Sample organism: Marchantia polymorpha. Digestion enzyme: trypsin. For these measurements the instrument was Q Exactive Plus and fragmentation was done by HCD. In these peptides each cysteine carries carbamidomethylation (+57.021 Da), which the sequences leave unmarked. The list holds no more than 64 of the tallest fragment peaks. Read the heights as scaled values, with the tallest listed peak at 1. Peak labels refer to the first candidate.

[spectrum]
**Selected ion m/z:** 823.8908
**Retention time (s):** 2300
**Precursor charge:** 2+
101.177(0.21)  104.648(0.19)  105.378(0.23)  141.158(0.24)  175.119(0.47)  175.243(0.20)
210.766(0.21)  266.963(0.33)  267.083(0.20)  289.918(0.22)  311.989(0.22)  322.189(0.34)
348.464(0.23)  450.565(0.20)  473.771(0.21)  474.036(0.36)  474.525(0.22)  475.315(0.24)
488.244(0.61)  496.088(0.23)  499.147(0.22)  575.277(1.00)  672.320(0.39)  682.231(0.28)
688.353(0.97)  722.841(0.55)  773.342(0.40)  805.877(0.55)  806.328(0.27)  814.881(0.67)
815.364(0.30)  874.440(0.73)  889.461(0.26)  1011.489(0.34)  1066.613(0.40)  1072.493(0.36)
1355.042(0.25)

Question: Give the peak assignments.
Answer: 175.119 [y1 +R], 488.244 [y4 +PSE], 575.277 [y5 +S], 688.353 [y6 +I], 874.440 [y7 +W], 1011.489 [y8 +H], 722.841 [y13^2], 773.342 [b8], 1072.493 [b10 +WI], 672.320 [b13^2 +SPS], 814.881 [p-H2O^2], 815.364 [p-NH3^2]

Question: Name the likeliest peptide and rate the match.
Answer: TTTSTGSHWISPSER
Match confidence: 99%

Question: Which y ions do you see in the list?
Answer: y1, y4, y5, y6, y7, y8 and y13.

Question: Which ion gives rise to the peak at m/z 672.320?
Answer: Ion b13^2 is the peak at m/z 672.320: the first 13 residues (TTTSTGSHWISPS), charge 2+.

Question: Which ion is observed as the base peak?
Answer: m/z 575.277 corresponds to y5, i.e. the last 5 residues (SPSER), charge 1+.